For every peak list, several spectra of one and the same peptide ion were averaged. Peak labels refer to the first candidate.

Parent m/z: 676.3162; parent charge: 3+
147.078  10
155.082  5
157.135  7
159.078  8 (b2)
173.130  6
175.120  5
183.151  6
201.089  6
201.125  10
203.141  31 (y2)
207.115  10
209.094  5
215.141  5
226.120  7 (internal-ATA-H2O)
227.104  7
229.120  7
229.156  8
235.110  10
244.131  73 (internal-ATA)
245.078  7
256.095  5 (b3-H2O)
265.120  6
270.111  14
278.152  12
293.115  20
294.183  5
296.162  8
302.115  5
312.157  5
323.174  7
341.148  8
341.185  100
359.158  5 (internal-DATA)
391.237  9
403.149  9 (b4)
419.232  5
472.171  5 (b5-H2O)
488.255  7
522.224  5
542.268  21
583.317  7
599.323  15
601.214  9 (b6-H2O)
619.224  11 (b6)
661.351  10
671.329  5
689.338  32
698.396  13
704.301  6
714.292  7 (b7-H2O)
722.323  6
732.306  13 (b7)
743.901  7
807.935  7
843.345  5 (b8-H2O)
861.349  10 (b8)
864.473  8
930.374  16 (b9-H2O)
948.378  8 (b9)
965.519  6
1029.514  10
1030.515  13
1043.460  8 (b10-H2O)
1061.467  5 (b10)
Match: ASDESELESLLDATAYEAL (prob. 90%)
PTMs: none
Elemental formula: C86H135N19O37
Share of listed intensity explained: 32%
Backbone bonds with an ion: 8 of 18
Protein match: Glycine cleavage system H protein (gcvH, P0A6T9)
Protein's organism: Escherichia coli
Order not shown by the fragments: A1-S2, D3-E4, S5-E6, L11-E17, A18-L19

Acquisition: Species sampled: Escherichia coli. The experiment used HCD for fragmentation.